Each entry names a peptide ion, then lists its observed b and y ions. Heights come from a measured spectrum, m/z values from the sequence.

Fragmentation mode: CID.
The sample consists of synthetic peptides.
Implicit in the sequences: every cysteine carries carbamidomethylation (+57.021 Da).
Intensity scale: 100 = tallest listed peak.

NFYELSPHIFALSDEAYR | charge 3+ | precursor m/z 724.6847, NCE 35
262.119 : 4 b2
327.148 : 1 y5++
338.182 : 1 y2
370.664 : 1 y6++
409.219 : 1 y3
425.182 : 6 b3
427.206 : 1 y7++
462.725 : 1 y8++
494.730 : 1 b8++
536.259 : 1 y9++
538.262 : 3 y4
551.272 : 1 b9++
554.225 : 4 b4
592.801 : 1 y10++
624.806 : 2 b10++
653.289 : 5 y5
660.325 : 4 b11++
661.330 : 6 y11++
667.309 : 7 b5
709.857 : 15 y12++
740.321 : 7 y6
753.373 : 25 y13++
754.341 : 6 b6
760.383 : 2 b13++
809.915 : 14 y14++
817.896 : 2 b14++
851.393 : 1 b7
853.405 : 4 y7
874.436 : 25 y15++
882.417 : 1 b15++
917.936 : 1 b16++
924.442 : 3 y8
955.968 : 100 y16++
988.452 : 1 b8
999.468 : 1 b17++
1029.502 : 1 y17++
1071.510 : 2 y9
1101.536 : 1 b9
1184.595 : 1 y10
1248.605 : 1 b10
1319.642 : 1 b11
1321.654 : 1 y11
1418.706 : 1 y12
1432.726 : 1 b12
1505.738 : 1 y13
1519.758 : 1 b13
1618.822 : 1 y14

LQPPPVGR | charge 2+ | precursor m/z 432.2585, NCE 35
175.119 : 1 y1
232.140 : 1 y2
242.150 : 52 b2
263.161 : 1 y5++
311.687 : 77 y6++
331.209 : 1 y3
339.203 : 1 b3
375.716 : 1 y7++
428.262 : 1 y4
436.255 : 1 b4
525.314 : 1 y5
533.308 : 1 b5
622.367 : 100 y6
632.377 : 1 b6
689.398 : 1 b7
750.426 : 1 y7

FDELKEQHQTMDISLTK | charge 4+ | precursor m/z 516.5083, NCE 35
147.113 : 1 y1
181.126 : 1 y3++
224.642 : 5 y4++
248.160 : 8 y2
263.103 : 17 b2
281.184 : 3 y5++
317.166 : 2 b5++
343.166 : 6 b8+++
361.245 : 17 y3
381.687 : 1 b6++
385.852 : 21 b9+++
391.869 : 5 y10+++
392.145 : 5 b3
404.218 : 5 y7++
419.535 : 12 b10+++
434.555 : 3 y11+++
445.716 : 5 b7++
448.277 : 69 y4
454.742 : 3 y8++
463.215 : 4 b11+++
477.570 : 4 y12+++
501.558 : 36 b12+++
505.229 : 18 b4
539.252 : 3 b13+++
557.963 : 9 y14+++
561.361 : 19 y5
568.263 : 8 b14+++
578.275 : 2 b9++
587.300 : 2 y10++
600.977 : 24 y15+++
628.799 : 18 b10++
633.324 : 21 b5
639.319 : 48 y16+++
639.640 : 48 b16+++
651.330 : 6 y11++
676.388 : 62 y6
694.319 : 8 b11++
715.851 : 2 y12++
751.833 : 100 b12++
762.367 : 1 b6
807.428 : 4 y7
836.440 : 1 y14++
890.425 : 1 b7
908.433 : 2 b15++
908.476 : 2 y8
958.475 : 1 y16++
958.957 : 1 b16++
1027.484 : 1 b8
1036.534 : 1 y9

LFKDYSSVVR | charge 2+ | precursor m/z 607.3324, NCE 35
175.119 : 1 y1
261.160 : 4 b2
274.164 : 2 y5++
274.187 : 2 y2
334.176 : 1 b5++
355.695 : 1 y6++
373.256 : 2 y3
389.255 : 3 b3
413.209 : 1 y7++
421.208 : 1 b7++
460.288 : 8 y4
470.742 : 1 b8++
477.256 : 100 y8++
504.282 : 16 b4
520.277 : 1 b9++
547.320 : 19 y5
550.790 : 34 y9++
667.345 : 7 b5
710.383 : 37 y6
754.377 : 3 b6
825.410 : 82 y7
841.409 : 1 b7
940.477 : 2 b8
953.505 : 27 y8
1039.546 : 5 b9
1100.573 : 1 y9

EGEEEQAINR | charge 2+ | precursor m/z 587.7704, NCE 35
175.119 : 5 y1
187.071 : 1 b2
289.162 : 100 y2
301.174 : 1 y5++
316.114 : 5 b3
365.696 : 1 y6++
402.246 : 70 y3
430.217 : 2 y7++
445.157 : 5 b4
473.283 : 90 y4
494.738 : 4 y8++
523.249 : 3 y9++
574.199 : 8 b5
601.342 : 71 y5
702.258 : 9 b6
730.384 : 44 y6
773.295 : 10 b7
859.427 : 22 y7
886.379 : 20 b8
988.469 : 2 y8
1000.422 : 4 b9
1045.491 : 1 y9

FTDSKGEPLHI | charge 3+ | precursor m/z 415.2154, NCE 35
132.102 : 1 y1
240.152 : 2 y4++
249.123 : 11 b2
269.161 : 2 y2
290.142 : 1 b5++
318.653 : 1 b6++
333.184 : 1 y6++
364.150 : 3 b3
382.245 : 1 y3
383.174 : 3 b7++
397.232 : 2 y7++
431.701 : 1 b8++
451.182 : 1 b4
479.298 : 8 y4
488.243 : 2 b9++
498.261 : 100 y9++
548.785 : 51 y10++
556.772 : 5 b10++
579.277 : 1 b5
608.340 : 1 y5
636.299 : 1 b6
665.362 : 3 y6
765.341 : 1 b7
793.457 : 1 y7
862.394 : 1 b8
880.489 : 1 y8
975.478 : 1 b9

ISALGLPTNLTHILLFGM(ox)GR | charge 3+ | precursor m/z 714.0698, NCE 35
232.140 : 1 y2
272.160 : 5 b3
379.176 : 1 y3
385.245 : 6 b4
405.221 : 3 y7++
436.197 : 3 y4
442.266 : 9 b5
530.292 : 2 y9++
555.350 : 14 b6
583.266 : 13 y5
609.846 : 7 b12++
637.358 : 6 y11++
652.403 : 4 b7
666.388 : 10 b13++
696.350 : 72 y6
753.451 : 1 b8
779.472 : 5 b15++
793.430 : 100 y14++
809.434 : 6 y7
849.972 : 9 y15++
853.006 : 1 b16++
878.482 : 72 y16++
970.543 : 18 y18++
980.578 : 1 b10
1014.059 : 4 y19++
1081.625 : 1 b11
1331.768 : 1 b13

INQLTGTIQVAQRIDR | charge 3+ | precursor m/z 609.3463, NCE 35
175.119 : 1 y1
202.119 : 1 y3++
228.134 : 7 b2
280.169 : 1 y4++
290.146 : 1 y2
344.198 : 1 y5++
356.193 : 11 b3
379.717 : 2 y6++
403.230 : 1 y3
429.251 : 1 y7++
469.277 : 7 b4
493.281 : 4 y8++
549.823 : 5 y9++
570.325 : 4 b5
600.346 : 9 y10++
627.346 : 1 b6
628.857 : 42 y11++
679.381 : 95 y12++
687.390 : 1 y5
712.404 : 1 b13++
728.394 : 1 b7
735.923 : 71 y13++
768.946 : 1 b14++
799.952 : 100 y14++
826.460 : 1 b15++
841.478 : 1 b8
856.974 : 23 y15++
857.495 : 23 y7
969.536 : 1 b9
985.554 : 1 y8
1068.605 : 1 b10
1098.638 : 1 y9
1139.642 : 1 b11

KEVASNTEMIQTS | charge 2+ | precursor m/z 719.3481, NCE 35
207.098 : 2 y2
258.145 : 2 b2
315.166 : 1 b6++
335.156 : 15 y3
357.213 : 5 b3
428.250 : 8 b4
430.211 : 5 b8++
448.240 : 4 y4
495.732 : 3 b9++
515.282 : 6 b5
552.274 : 7 b10++
579.281 : 9 y5
616.303 : 25 b11++
629.325 : 5 b6
666.827 : 100 b12++
708.323 : 3 y6
730.373 : 6 b7
809.371 : 4 y7
859.416 : 20 b8
923.414 : 4 y8
990.456 : 33 b9
1010.446 : 7 y9
1081.483 : 7 y10
1103.540 : 78 b10
1180.551 : 1 y11
1231.599 : 39 b11
1309.594 : 2 y12
1332.646 : 1 b12

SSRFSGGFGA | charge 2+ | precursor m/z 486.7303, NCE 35
147.076 : 6 y2
175.071 : 1 b2
283.140 : 1 b5++
294.145 : 5 y3
331.172 : 3 b3
340.162 : 1 b7++
351.166 : 2 y4
399.698 : 9 y8++
408.188 : 5 y5
413.696 : 9 b8++
442.206 : 100 b9++
443.214 : 1 y9++
478.241 : 13 b4
495.220 : 1 y6
565.273 : 6 b5
622.294 : 6 b6
642.288 : 2 y7
679.316 : 8 b7
798.389 : 2 y8
826.384 : 28 b8
883.406 : 2 b9
885.421 : 1 y9

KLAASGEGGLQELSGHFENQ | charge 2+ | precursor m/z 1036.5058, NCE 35
313.223 : 1 b3
384.261 : 4 b4
390.162 : 1 y3
471.293 : 5 b5
528.314 : 3 b6
537.230 : 7 y4
571.296 : 1 b12++
651.310 : 1 y11++
657.357 : 19 b7
671.354 : 3 b14++
674.289 : 10 y5
708.331 : 1 y13++
714.378 : 9 b8
731.311 : 17 y6
768.394 : 21 b16++
771.400 : 5 b9
772.852 : 2 y14++
801.363 : 10 y15++
818.343 : 32 y7
841.928 : 23 b17++
844.879 : 2 y16++
880.398 : 3 y17++
884.484 : 16 b10
906.450 : 66 b18++
915.916 : 7 y18++
931.427 : 22 y8
963.471 : 100 b19++
972.458 : 14 y19++
1012.542 : 18 b11
1060.469 : 12 y9
1141.585 : 21 b12
1188.528 : 7 y10
1254.669 : 36 b13
1301.612 : 5 y11
1341.701 : 23 b14
1358.634 : 8 y12
1398.722 : 16 b15
1415.655 : 23 y13
1535.781 : 20 b16
1544.698 : 4 y14
1601.719 : 9 y15
1682.850 : 5 b17
1688.751 : 9 y16
1759.788 : 6 y17
1811.892 : 2 b18
1830.825 : 3 y18
1925.935 : 1 b19
1943.909 : 1 y19

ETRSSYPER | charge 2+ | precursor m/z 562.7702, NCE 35
175.119 : 21 y1
231.098 : 1 b2
281.135 : 1 b5++
304.162 : 2 y2
326.158 : 1 y5++
387.199 : 2 b3
401.214 : 20 y3
411.193 : 1 b7++
447.725 : 6 y7++
474.231 : 2 b4
498.249 : 100 y8++
564.278 : 1 y4
651.310 : 10 y5
724.326 : 13 b6
738.342 : 21 y6
821.379 : 4 b7
894.443 : 1 y7
950.421 : 22 b8
995.490 : 1 y8